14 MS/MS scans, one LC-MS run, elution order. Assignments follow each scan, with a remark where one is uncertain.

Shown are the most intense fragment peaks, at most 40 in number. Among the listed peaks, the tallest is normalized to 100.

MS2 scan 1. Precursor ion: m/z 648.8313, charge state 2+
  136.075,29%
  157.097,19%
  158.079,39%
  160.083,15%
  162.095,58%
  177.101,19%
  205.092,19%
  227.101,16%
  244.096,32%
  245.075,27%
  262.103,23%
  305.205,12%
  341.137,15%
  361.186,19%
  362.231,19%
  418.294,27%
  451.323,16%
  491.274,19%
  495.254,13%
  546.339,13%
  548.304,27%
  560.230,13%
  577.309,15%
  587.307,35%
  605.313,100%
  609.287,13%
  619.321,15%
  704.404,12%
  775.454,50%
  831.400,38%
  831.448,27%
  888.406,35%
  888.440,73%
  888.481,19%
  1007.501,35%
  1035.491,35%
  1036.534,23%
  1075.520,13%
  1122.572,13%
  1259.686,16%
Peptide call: no peptide assigned

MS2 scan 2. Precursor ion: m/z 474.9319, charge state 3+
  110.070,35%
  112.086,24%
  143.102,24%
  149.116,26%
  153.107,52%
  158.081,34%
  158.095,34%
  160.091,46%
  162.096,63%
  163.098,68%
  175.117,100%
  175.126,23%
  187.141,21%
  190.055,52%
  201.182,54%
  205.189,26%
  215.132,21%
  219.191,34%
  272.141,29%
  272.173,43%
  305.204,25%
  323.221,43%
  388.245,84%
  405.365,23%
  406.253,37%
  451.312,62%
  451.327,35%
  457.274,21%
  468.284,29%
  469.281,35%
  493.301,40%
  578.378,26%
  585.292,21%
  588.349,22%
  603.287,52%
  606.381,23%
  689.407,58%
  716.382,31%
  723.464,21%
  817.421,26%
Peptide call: [iTRAQ8plex]-TSLTIENANR
Probability: 80%
Labelled peaks: 112.086 (Imm-R-NH3), 158.095 (y1-NH3), 175.117 (y1), 272.141 (y2-NH3), 406.253 (b1), 493.301 (b2), 578.378 (a3), 603.287 (y5), 606.381 (b3), 689.407 (b4-H2O), 716.382 (y6), 817.421 (y7)

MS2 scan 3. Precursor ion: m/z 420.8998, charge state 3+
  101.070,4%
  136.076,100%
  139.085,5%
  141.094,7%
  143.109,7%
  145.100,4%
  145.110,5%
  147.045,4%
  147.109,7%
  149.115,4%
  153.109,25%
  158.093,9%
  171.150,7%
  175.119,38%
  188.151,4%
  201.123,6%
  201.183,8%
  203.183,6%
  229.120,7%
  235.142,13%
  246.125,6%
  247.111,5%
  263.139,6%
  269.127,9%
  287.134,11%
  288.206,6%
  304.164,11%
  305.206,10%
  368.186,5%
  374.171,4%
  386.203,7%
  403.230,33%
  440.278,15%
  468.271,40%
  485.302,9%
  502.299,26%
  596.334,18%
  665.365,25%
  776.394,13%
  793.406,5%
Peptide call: [iTRAQ8plex]-YQYVVER
Probability: 98%
Mods: an iTRAQ 8-plex tag on the N-terminus
Cleavages seen: 6 of 6
Residues whose order the peaks leave open: none
Labelled peaks: 101.070 (Imm-Q), 136.076 (Imm-Y), 158.093 (y1-NH3), 175.119 (y1), 201.123 (VE-CO internal), 229.120 (VE internal), 235.142 (YV-CO internal), 263.139 (YV internal), 287.134 (y2-NH3), 304.164 (y2), 386.203 (y3-NH3), 403.230 (y3), 440.278 (a1), 468.271 (b1), 502.299 (y4), 596.334 (b2), 665.365 (y5), 776.394 (y6-NH3), 793.406 (y6)

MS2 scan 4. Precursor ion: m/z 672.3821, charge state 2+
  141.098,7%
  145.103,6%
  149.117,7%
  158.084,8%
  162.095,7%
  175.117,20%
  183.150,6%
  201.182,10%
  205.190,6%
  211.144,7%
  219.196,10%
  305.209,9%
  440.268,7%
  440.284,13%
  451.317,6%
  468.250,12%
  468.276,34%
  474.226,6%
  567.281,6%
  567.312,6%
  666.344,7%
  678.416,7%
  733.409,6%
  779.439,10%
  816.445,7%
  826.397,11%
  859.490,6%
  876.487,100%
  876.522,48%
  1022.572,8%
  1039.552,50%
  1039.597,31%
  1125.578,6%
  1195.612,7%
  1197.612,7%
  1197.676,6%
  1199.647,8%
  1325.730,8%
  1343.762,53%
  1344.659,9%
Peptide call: [iTRAQ8plex]-YPIVGYTAR
Probability: 75%
Labelled peaks: 175.117 (y1), 305.209 (tag ion), 440.284 (a1), 468.276 (b1), 567.281 (y5), 666.344 (y6), 678.416 (b3), 779.439 (y7), 876.487 (y8)

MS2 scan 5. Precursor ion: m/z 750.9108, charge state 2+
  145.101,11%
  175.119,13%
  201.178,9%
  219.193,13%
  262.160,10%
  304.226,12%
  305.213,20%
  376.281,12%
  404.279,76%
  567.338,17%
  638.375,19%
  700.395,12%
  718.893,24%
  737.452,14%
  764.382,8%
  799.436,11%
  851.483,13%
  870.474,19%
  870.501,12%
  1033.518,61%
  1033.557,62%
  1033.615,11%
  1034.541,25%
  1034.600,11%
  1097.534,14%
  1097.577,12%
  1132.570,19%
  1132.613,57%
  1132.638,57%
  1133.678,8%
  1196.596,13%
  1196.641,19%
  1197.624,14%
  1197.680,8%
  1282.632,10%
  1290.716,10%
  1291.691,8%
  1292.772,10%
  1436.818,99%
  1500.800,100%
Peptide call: none found

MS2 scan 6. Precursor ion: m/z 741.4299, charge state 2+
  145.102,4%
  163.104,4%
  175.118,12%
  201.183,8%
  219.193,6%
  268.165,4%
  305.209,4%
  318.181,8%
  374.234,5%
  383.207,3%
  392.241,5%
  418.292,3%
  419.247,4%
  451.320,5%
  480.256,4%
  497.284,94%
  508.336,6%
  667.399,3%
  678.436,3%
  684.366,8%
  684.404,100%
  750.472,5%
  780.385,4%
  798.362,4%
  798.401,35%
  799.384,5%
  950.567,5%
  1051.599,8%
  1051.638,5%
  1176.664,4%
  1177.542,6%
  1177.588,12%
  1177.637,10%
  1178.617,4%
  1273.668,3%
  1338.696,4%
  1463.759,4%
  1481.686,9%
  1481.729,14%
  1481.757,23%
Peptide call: [iTRAQ8plex]-SRPGPSVPPAGR
Probability: 35%
Labelled peaks: 175.118 (y1), 383.207 (y4-NH3), 392.241 (b1), 480.256 (y5-NH3), 497.284 (y5), 684.404 (b4-H2O)

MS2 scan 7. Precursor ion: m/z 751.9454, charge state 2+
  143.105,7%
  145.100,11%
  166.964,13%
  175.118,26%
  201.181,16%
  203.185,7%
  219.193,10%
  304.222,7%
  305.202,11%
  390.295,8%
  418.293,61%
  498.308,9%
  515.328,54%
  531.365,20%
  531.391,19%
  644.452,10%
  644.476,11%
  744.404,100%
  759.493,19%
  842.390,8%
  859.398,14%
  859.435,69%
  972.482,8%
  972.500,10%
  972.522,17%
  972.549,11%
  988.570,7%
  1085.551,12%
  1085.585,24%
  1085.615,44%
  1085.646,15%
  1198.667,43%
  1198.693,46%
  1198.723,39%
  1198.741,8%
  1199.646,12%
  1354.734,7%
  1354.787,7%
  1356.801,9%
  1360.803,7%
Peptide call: unidentified

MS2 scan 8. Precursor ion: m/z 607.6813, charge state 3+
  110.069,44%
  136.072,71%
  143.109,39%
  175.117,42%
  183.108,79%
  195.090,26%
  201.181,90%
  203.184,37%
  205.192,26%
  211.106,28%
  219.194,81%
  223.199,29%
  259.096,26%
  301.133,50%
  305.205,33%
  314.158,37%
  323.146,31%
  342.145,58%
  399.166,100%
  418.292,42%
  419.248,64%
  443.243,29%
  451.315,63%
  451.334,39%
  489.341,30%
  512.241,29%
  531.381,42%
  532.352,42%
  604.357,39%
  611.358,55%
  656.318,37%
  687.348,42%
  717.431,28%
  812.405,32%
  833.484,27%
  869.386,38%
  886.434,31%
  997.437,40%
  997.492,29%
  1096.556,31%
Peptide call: no confident match

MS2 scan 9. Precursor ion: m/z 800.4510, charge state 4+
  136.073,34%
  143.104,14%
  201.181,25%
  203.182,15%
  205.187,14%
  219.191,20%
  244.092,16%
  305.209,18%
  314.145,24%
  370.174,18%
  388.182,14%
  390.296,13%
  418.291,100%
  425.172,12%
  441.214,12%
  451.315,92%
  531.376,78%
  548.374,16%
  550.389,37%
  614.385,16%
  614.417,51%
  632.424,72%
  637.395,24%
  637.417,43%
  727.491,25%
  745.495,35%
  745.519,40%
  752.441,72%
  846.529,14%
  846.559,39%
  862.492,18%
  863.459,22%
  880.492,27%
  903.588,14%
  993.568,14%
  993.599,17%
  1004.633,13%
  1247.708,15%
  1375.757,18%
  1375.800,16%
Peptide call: unassigned

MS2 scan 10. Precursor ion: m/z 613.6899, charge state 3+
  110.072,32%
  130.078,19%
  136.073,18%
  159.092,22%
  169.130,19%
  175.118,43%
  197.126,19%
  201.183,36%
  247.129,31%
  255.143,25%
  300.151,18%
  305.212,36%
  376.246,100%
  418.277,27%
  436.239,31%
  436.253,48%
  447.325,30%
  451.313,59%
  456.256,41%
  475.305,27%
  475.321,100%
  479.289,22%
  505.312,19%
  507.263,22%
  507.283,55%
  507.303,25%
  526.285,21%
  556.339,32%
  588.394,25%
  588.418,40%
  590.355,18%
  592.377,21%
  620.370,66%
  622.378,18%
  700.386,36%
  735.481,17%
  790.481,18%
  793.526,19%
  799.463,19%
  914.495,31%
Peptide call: none found

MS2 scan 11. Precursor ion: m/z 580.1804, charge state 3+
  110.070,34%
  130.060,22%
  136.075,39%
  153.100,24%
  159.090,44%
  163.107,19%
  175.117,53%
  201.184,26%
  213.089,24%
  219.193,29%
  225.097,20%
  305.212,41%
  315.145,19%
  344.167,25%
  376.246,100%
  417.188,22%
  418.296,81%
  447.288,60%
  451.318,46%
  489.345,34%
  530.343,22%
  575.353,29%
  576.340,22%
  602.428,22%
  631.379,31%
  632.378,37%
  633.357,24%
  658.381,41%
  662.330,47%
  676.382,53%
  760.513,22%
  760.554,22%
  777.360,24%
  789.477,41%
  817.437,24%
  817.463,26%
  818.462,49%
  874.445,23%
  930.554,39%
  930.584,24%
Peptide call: unknown

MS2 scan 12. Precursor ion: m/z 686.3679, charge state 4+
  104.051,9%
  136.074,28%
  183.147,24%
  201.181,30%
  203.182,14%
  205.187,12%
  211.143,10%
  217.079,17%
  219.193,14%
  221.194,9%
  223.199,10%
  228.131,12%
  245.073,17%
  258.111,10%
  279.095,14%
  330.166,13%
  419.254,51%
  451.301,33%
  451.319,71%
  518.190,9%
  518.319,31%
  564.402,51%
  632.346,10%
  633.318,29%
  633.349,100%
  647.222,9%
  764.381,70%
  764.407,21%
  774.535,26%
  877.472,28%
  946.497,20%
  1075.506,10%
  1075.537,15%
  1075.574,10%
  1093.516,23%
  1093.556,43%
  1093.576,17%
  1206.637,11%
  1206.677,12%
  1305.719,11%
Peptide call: unidentified

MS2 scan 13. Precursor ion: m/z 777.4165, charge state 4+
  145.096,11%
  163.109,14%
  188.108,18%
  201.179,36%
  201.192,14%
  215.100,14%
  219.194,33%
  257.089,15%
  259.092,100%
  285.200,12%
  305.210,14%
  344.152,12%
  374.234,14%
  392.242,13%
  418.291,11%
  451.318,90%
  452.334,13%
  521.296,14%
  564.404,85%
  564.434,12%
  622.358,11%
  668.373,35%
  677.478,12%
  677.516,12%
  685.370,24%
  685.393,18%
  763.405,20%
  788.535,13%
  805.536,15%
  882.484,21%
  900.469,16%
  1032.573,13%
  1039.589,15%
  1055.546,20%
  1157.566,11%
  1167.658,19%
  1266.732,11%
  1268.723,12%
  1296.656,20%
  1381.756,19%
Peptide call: no reliable match

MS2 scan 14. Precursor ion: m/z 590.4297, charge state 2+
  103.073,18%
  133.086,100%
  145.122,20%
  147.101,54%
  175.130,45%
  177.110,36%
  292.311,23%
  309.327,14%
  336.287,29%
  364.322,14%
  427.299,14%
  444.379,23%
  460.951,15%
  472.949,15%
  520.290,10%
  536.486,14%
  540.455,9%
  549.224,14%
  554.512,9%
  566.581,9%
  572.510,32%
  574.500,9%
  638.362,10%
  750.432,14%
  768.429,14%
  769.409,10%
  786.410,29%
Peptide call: unknown

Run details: Sample species: Felis catus. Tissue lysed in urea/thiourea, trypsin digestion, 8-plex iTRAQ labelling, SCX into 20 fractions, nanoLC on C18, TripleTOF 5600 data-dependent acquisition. Conditions of this sample: time: 7 days post-infection. Digestion of the proteins employed trypsin. Source instrument: TripleTOF 5600.